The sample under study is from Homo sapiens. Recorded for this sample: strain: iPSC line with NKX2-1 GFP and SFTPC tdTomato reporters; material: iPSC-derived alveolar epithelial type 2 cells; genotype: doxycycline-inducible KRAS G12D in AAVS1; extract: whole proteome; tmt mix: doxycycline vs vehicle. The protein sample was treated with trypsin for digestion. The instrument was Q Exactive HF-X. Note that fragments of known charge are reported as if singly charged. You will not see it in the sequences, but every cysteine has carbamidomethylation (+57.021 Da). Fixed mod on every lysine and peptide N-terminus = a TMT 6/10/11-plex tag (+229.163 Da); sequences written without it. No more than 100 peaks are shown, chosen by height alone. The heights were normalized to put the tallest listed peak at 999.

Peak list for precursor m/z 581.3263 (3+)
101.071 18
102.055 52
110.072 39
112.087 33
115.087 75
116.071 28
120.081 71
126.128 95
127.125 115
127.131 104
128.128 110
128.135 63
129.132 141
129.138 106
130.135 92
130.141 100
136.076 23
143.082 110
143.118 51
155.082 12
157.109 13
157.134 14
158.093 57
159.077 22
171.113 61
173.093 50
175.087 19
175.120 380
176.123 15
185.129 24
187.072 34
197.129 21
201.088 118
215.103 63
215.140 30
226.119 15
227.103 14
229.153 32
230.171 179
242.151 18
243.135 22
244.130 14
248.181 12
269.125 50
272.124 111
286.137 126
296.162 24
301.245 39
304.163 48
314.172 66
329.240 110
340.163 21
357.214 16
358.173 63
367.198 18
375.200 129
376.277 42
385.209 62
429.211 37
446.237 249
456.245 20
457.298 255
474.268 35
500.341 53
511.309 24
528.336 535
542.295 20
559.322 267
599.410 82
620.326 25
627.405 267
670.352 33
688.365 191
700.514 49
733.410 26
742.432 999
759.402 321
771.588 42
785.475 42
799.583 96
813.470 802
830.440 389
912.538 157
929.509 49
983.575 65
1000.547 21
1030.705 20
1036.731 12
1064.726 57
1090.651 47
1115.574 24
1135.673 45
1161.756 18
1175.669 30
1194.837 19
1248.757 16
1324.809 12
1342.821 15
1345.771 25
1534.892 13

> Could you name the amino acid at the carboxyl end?
R = arginine.

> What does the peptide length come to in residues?
The peptide is 15 residues long.

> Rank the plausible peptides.
VQAVDAVAAELAAER (confidence 99%)

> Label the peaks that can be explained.
* 101.071 = imm(Q)
* 102.055 = imm(E)
* 112.087 = imm(R-NH3)
* 115.087 = int. AA-CO
* 126.128 = reporter
* 127.125 = reporter
* 127.131 = reporter
* 128.128 = reporter
* 128.135 = reporter
* 129.132 = reporter
* 129.138 = reporter
* 130.135 = reporter
* 130.141 = reporter
* 143.082 = int. AA
* 143.118 = int. AV-CO
* 157.109 = y1-H2O
* 157.134 = int. LA-CO
* 158.093 = y1-NH3
* 159.077 = int. DA-CO
* 171.113 = int. AV
* 173.093 = int. AE-CO
* 175.120 = y1
* 176.123 = y1 isotope
* 185.129 = int. LA
* 187.072 = int. DA
* 201.088 = int. AE
* 215.103 = int. VD
* 215.140 = int. EL-CO
* 230.171 = whole tag
* 242.151 = int. AVA
* 243.135 = int. EL
* 272.124 = int. AAE
* 296.162 = int. AEL-H2O
* 301.245 = a1
* 304.163 = y2
* 314.172 = int. AEL
* 329.240 = b1
* 358.173 = y3-NH3
* 375.200 = y3
* 385.209 = int. VDAV
* 429.211 = y4-NH3
* 446.237 = y4
* 457.298 = b2
* 500.341 = a3
* 511.309 = b3-NH3
* 528.336 = b3
* 542.295 = y5-NH3
* 559.322 = y5
* 599.410 = a4
* 627.405 = b4
* 670.352 = y6-H2O
* 688.365 = y6
* 742.432 = b5
* 759.402 = y7
* 785.475 = a6
* 813.470 = b6
* 830.440 = y8
* 912.538 = b7
* 929.509 = y9
* 983.575 = b8
* 1000.547 = y10
* 1115.574 = y11

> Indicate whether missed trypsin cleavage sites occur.
No site was missed.

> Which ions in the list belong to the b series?
b1, b2, b3, b4, b5, b6, b7 and b8.

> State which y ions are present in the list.
y1, y2, y3, y4, y5, y6, y7, y8, y9, y10 and y11.